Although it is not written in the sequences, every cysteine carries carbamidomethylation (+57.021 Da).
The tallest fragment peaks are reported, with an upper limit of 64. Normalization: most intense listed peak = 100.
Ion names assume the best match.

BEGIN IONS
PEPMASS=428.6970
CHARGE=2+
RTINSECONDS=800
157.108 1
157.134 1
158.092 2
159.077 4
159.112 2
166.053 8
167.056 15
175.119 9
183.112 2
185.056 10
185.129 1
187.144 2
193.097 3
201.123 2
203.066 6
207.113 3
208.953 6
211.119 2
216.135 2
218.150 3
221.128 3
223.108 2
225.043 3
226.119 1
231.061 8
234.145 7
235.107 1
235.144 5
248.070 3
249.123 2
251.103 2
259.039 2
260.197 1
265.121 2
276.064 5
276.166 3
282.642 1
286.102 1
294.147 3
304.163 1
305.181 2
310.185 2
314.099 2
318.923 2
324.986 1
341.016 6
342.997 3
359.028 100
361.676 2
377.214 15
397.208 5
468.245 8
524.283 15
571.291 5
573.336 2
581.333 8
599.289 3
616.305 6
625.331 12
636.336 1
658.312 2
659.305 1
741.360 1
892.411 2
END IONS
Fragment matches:
234.145 → y2 +SK
397.208 → y3 +Y
468.245 → y4 +A
581.333 → y5 +L
741.360 → y6 +C
276.064 → b2 +DC
216.135 → y2-H2O
248.070 → a2
Proposed peptide: DCLAYSK
Confidence: high, 90%
Molecular formula: C36H57N9O13S | Monoisotopic mass: 855.3797 Da | Backbone bonds with an ion: 5 of 6 | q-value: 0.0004 | Neutral mass: 855.379 Da

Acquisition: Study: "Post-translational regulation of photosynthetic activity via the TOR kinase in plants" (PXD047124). This sample is of Nicotiana benthamiana origin. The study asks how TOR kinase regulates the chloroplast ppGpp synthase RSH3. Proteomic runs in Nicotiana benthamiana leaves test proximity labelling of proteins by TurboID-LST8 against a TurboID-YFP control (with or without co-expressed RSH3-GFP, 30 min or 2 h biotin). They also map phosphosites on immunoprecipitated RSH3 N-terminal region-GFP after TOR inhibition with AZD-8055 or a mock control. Recorded for this sample: material: leaf; treatment: biotin labelling; time: 30 min; extract: streptavidin enrichment of biotinylated proteins. enzyme=trypsin. The fragmentation method was HCD, and the measurements were made on Q Exactive.